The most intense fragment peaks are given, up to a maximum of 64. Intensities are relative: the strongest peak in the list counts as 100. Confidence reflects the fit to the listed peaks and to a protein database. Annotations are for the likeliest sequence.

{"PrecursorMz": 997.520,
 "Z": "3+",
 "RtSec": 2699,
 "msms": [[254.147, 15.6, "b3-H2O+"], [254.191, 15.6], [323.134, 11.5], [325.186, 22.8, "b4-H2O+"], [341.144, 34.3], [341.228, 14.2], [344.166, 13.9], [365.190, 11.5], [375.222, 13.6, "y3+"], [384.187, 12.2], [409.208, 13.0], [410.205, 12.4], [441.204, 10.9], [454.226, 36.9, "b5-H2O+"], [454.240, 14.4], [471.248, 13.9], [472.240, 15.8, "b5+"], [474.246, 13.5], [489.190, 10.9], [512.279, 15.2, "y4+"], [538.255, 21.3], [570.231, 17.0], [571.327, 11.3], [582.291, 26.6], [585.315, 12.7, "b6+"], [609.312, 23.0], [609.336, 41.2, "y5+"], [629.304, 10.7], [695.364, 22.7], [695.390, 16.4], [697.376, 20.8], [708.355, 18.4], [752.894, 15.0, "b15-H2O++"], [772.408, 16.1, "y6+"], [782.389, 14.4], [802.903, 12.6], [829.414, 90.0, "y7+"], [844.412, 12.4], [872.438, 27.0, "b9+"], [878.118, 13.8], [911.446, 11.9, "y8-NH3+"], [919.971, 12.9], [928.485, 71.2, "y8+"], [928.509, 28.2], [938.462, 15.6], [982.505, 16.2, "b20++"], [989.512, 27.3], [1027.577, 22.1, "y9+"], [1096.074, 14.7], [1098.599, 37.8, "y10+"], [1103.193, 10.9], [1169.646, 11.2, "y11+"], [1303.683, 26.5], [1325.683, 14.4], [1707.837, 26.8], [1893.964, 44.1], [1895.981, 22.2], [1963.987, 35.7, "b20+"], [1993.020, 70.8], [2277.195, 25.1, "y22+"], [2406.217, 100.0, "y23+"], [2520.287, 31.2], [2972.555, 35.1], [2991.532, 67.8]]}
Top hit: LGTAEIESALVAHETVAEAAVVGYPHDIK, 90%
Formula: C133H212N34O44
Theoretical neutral mass: 2989.5397 Da
Matched intensity: 42%
Bond coverage: 13 of 28
Neutral mass: 2989.538 Da

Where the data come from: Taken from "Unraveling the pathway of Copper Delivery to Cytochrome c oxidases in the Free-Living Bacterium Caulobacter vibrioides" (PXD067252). The sample was sourced from Caulobacter vibrioides NA1000. The sample: strain: NA1000; material: whole cells. Digestion protease: trypsin. The instrument was timsTOF Pro.